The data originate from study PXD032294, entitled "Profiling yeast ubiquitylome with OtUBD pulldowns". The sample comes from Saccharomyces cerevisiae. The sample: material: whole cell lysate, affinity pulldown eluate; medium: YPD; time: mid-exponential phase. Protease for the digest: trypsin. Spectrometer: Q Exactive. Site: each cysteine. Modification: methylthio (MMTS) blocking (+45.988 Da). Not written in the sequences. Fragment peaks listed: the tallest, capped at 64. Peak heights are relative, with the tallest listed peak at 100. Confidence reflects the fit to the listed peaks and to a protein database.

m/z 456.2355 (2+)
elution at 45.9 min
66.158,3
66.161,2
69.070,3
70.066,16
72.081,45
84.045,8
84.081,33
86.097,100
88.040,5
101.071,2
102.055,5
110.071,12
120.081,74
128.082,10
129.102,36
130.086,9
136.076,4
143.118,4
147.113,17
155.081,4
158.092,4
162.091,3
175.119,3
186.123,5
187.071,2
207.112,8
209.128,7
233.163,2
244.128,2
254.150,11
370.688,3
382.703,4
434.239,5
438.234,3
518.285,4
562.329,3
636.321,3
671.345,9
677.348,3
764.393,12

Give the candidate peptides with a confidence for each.
FSDKWTK - firm

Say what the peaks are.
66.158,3 unknown
66.161,2 unknown
69.070,3 unknown
70.066,16 unknown
72.081,45 unknown
84.045,8 unknown
84.081,33 K-17 immonium
86.097,100 unknown
88.040,5 D immonium
101.071,2 unknown
102.055,5 unknown
110.071,12 unknown
120.081,74 F immonium
128.082,10 unknown
129.102,36 y_1-18
130.086,9 y_1-17
136.076,4 unknown
143.118,4 unknown
147.113,17 y_1
155.081,4 unknown
158.092,4 unknown
162.091,3 unknown
175.119,3 unknown
186.123,5 unknown
187.071,2 unknown
207.112,8 a_2
209.128,7 unknown
233.163,2 unknown
244.128,2 unknown
254.150,11 unknown
370.688,3 unknown
382.703,4 y_6^2+
434.239,5 y_3
438.234,3 unknown
518.285,4 unknown
562.329,3 y_4
636.321,3 unknown
671.345,9 unknown
677.348,3 y_5
764.393,12 y_6

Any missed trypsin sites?
1, namely after K4.

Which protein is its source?
Protein MSN5 (MSN5, P52918), residues 206 to 212.

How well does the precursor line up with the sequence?
With a calculated m/z of 456.2347, the error comes to +1.7 ppm.